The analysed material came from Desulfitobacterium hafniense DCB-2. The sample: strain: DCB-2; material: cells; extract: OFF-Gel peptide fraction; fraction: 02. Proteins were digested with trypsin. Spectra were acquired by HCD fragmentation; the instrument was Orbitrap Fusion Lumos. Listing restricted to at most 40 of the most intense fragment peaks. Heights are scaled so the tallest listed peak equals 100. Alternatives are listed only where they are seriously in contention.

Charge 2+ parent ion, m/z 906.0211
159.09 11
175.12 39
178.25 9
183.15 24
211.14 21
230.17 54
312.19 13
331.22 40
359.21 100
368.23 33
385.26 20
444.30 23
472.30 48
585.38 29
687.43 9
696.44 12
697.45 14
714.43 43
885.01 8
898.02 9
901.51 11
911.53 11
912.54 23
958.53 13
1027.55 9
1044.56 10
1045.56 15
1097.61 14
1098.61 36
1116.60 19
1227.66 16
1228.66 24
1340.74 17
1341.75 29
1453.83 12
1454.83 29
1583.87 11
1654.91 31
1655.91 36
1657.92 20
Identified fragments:
| m/z | ion |
|---|---|
| 359.21 | b1 |
| 230.17 | intact tag |
| 472.30 | b2 |
| 714.43 | b4 |
| 331.22 | a1 |
| 175.12 | y1 |
| 368.23 | y3-17 |
| 585.38 | b3 |
| 183.15 | PL-28 internal |
| 444.30 | a2 |
| 211.14 | PL internal |
| 385.26 | y3 |
| 1097.61 | y10 |
| 312.19 | PLT internal |
| 696.44 | y6 |
| 159.09 | Imm-W |
| 911.53 | y9 |
| 1044.56 | b7 |
Peptide candidates:
- (+229.16)-EILEWGSAPLTPLR - secure
Modified residues: a TMT 6/10/11-plex tag on the N-terminus
Elemental formula: C81[13C]4H136N19[15N]O23
Error: +4.7 ppm
Intensity explained: 58%
From protein: Flagellar hook protein FlgE (Dhaf_4124, B8FTP1)
Species: Desulfitobacterium hafniense